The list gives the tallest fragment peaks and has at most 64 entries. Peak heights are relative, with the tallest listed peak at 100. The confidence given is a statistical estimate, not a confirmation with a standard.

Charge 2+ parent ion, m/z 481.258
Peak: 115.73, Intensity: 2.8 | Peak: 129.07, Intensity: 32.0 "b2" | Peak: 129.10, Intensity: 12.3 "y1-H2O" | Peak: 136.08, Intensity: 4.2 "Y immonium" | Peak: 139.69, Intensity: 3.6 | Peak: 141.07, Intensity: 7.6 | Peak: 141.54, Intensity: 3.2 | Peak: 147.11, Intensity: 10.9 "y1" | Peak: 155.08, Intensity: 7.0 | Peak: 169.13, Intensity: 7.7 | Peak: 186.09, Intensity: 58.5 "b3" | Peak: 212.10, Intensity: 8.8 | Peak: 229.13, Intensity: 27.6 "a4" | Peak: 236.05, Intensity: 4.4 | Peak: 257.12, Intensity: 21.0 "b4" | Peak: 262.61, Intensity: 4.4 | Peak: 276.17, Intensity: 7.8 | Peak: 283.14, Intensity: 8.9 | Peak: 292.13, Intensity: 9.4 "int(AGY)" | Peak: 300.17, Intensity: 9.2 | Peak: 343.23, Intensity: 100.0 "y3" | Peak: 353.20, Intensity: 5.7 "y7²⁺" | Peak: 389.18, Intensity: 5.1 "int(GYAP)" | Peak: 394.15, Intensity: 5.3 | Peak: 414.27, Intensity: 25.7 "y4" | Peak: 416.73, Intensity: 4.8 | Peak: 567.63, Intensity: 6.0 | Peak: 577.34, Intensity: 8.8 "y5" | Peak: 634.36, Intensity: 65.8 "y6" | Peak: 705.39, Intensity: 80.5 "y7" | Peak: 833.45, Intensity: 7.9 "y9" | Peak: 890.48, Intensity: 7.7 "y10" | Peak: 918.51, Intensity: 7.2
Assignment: AGGAAGYAPVK
Confidence in the match: 0.99
Modified residues: none | Molecular formula: C43H68N12O13 | Monoisotopic mass: 960.5029 Da | Explained intensity: 83% | Bond coverage: 9 of 10 | Precursor neutral mass: 960.501 Da

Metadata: Source species: Homo sapiens. Fragmentation mode: HCD.